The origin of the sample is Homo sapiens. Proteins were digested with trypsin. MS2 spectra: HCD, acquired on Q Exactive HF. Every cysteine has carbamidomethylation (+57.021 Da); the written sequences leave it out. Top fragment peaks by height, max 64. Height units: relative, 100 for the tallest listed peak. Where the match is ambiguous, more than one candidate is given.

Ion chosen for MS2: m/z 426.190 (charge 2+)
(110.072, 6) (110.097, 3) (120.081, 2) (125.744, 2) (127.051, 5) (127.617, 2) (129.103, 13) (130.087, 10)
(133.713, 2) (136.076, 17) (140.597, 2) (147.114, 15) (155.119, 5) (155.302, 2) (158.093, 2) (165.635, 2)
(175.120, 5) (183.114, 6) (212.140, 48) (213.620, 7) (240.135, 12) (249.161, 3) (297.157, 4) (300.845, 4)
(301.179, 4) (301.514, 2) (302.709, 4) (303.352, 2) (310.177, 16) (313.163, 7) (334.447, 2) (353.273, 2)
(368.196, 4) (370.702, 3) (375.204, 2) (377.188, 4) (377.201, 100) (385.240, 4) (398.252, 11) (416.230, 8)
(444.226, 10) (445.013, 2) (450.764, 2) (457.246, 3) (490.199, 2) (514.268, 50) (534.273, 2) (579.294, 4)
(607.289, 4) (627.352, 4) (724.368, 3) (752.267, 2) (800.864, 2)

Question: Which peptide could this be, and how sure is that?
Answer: GS[Phospho]LGFYK - 99%

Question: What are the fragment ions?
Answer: 120.081 imm(F), 127.051 b(2)-H3PO4, 129.103 y(1)-H2O, 130.087 y(1)-NH3, 136.076 imm(Y), 147.114 y(1), 240.135 b(3)-H3PO4, 297.157 b(4)-H3PO4, 310.177 y(2), 377.201 precursor-H3PO4++, 444.226 b(5)-H3PO4, 457.246 y(3), 514.268 y(4), 607.289 b(6)-H3PO4, 627.352 y(5)

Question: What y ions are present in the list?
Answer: y1, y2, y3, y4 and y5.

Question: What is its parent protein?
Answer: Spectrin beta chain, non-erythrocytic 2 (SPTBN2, O15020), residues 2253 to 2259.

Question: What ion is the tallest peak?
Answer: Identity of m/z 377.201: precursor-H3PO4++ - the whole peptide after loss of phosphoric acid.

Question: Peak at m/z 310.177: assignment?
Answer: Peak m/z 310.177 -> y(2): the last 2 residues (YK), charge 1+.